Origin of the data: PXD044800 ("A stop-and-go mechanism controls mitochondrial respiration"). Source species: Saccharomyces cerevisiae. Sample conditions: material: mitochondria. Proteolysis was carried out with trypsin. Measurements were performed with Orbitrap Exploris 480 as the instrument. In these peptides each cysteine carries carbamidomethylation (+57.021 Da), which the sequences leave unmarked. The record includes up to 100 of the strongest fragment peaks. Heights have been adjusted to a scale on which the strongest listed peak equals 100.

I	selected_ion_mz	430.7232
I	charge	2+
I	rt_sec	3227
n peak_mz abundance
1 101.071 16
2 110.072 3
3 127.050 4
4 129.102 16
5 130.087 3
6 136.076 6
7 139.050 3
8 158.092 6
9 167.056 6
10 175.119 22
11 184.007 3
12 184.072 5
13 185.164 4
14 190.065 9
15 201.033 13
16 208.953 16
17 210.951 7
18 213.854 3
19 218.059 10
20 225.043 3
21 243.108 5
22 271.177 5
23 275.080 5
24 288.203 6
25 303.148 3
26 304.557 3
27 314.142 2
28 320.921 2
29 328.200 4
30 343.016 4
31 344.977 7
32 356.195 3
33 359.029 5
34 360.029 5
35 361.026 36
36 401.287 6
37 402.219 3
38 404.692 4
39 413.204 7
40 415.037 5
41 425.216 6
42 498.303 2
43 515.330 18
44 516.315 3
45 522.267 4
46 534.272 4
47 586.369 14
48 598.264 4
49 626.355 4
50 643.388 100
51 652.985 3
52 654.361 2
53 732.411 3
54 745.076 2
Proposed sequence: GCGANILR
Probability: 0.99
Modifications: only the fixed ones
Chemical formula: C34H61N13O11S
Intensity explained: 47%
Cleavages seen: 6 of 7
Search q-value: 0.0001
Neutral mass: 859.432 Da
Residues the ladder does not order: G1-C2
Peak labels: 158.092: y1-NH3; 175.119: y1; 190.065: a2; 218.059: b2; 243.108: internal GAN; 271.177: y2-NH3; 275.080: b3; 288.203: y2; 356.195: internal GANI; 401.287: y3; 498.303: y4-NH3; 515.330: y4; 586.369: y5; 643.388: y6